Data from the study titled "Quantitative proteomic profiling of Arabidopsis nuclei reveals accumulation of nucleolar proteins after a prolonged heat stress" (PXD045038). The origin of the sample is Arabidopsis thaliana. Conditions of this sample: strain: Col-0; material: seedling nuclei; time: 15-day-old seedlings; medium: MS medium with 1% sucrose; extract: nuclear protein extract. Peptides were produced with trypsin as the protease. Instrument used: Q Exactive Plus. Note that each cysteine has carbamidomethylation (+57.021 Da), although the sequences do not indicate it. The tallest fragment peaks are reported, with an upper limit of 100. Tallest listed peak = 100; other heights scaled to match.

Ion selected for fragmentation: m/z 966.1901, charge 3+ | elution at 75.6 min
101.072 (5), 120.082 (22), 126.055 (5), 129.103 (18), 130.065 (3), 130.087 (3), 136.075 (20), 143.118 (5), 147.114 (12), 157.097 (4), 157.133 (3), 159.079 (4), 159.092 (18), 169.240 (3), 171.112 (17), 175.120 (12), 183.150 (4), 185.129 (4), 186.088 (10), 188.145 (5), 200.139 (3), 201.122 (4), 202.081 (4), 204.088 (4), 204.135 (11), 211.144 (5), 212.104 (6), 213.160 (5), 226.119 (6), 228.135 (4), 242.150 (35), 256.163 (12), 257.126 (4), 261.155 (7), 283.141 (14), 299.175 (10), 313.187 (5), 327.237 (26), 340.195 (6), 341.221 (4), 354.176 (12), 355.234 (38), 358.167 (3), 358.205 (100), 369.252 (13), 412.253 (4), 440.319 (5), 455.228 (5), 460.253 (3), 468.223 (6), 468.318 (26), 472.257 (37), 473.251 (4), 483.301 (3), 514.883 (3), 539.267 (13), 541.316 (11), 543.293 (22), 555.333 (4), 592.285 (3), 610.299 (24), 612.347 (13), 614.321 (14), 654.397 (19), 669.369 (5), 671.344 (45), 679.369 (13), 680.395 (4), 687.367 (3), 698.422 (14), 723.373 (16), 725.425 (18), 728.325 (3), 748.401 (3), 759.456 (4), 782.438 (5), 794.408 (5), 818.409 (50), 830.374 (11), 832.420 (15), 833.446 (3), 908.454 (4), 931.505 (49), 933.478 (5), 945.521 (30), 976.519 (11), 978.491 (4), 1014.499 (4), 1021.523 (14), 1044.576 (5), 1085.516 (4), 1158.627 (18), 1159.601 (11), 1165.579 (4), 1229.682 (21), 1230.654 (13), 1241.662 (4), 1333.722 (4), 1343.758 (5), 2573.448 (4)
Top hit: VAAIIWAGYPGQAGGAAIANIIFGAANPGGK [confident]
Formula: C134H206N36O36 | Calculated monoisotopic mass: 2895.5395 Da | Error: +3.1 ppm | Backbone bonds with an ion: 20 of 30 | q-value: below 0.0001 | Measured neutral mass: 2895.548 Da
Peak assignments: 358.205 y4, 818.409 y9, 931.505 y10, 671.344 y8, 355.234 b4, 472.257 y5, 242.150 b3, 945.521 b9, 468.318 b5, 327.237 a4, 120.082 immonium F, 543.293 y6, 1229.682 y13, 136.075 immonium Y, 654.397 b6, 725.425 b7, 159.092 immonium W, 1158.627 y12, 129.103 y1-18, 171.112 b2, 283.141 PGQ internal, 614.321 y7, 369.252 AAII internal, 256.163 AAI internal, 147.114 y1, 354.176 PGQA internal, 976.519 y22^2+, 204.135 y2, 186.088 GQ internal, 261.155 y3, 468.223 PGQAGG internal, 212.104 NP internal, 340.195 y4-18, 101.072 immonium Q, 313.187 GAAI internal, 455.228 y5-17, 143.118 a2, 440.319 a5, 1044.576 y11, 185.129 AI internal, 341.221 NII internal, 257.126 GQA internal, 228.135 NI internal, 412.253 IANI internal, 200.139 NI-28 internal, 130.087 y1-17, 157.133 AI-28 internal